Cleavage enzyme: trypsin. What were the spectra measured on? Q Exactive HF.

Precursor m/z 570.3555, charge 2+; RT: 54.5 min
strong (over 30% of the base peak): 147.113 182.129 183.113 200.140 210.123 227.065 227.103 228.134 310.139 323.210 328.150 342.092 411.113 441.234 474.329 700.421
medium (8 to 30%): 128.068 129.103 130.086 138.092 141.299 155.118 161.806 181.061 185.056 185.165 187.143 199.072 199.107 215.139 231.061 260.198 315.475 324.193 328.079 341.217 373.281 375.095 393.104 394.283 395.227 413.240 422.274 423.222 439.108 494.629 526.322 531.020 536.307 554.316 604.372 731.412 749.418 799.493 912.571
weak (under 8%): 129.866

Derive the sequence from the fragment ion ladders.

In neutral form, the 2+ precursor at m/z 570.3555 has a mass of 1138.696 Da.

The y-ion series, read from the C-terminus, with a start of 19.018 (water plus a proton):
y1 147.113: +128.095 = K
y2 260.198: +113.085 = L/I
y3 373.281: +113.083 = L/I
y4 474.329: +101.048 = T
y6 700.421: +226.092 = a mass that would fit E + P
y7 799.493: +99.072 = V
y8 912.571: +113.078 = L/I
Step from the last y ion to MH+: 227.13 = a mass that would fit A + R, or L/I + N, or Q + V

b ladder, read from the N-terminal end, beginning with a proton (1.007):
b2 228.134: +227.127 = a mass that would fit A + R, or L/I + N, or Q + V
b3 341.217: +113.083 = L/I

These singly charged ions give only part of the sequence: {227.127}LV{226.092}TLLK. Any L could be I.

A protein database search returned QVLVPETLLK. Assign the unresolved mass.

- QV: calculated 227.127, observed 227.127
- PE: calculated 226.095, observed 226.092
The whole peptide comes to 1138.696 Da, against 1138.696 measured.

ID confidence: firm
Ions assigned:
- 700.421: y6
- 200.140: a2
- 328.150: int PET
- 210.123: b2-18
- 323.210: b3-18
- 441.234: int PETL
- 228.134: b2
- 310.139: int PET-18
- 474.329: y4
- 147.113: y1
- 129.103: y1-18
- 260.198: y2
- 422.274: b4-18
- 324.193: b3-17
- 912.571: y8
- 130.086: y1-17
- 373.281: y3
- 341.217: b3
- 554.316: int PETLL
- 799.493: y7
- 749.418: b7-18